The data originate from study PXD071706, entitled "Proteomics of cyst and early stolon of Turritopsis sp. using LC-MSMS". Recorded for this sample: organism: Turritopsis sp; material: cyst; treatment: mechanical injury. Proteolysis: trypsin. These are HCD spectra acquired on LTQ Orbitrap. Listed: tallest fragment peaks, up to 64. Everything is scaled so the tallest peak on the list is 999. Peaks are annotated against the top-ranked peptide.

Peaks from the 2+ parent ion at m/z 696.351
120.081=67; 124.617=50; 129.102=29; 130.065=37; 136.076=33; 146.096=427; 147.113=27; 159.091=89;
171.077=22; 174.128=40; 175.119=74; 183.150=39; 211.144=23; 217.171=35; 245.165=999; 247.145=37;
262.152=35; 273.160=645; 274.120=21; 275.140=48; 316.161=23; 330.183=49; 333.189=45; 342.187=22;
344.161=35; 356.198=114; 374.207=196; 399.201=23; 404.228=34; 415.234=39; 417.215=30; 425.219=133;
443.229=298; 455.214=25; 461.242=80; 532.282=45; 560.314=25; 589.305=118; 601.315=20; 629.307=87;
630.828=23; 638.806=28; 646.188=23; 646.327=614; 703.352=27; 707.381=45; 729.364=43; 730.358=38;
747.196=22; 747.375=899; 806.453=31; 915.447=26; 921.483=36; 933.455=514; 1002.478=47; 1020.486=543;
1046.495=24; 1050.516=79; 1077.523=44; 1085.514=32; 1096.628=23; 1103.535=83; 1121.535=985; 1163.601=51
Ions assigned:
175.12 y1 +R
560.31 y5
707.38 y6 +F
806.45 y7 +V
921.48 y8 +D
461.24 y8^2
1050.52 y9 +E
1163.60 y10 +I
630.83 y11^2 +P
342.19 b3 +MPI
120.08 imm F
Candidate sequences:
1. MPIEDVFSIQGR, probability 75%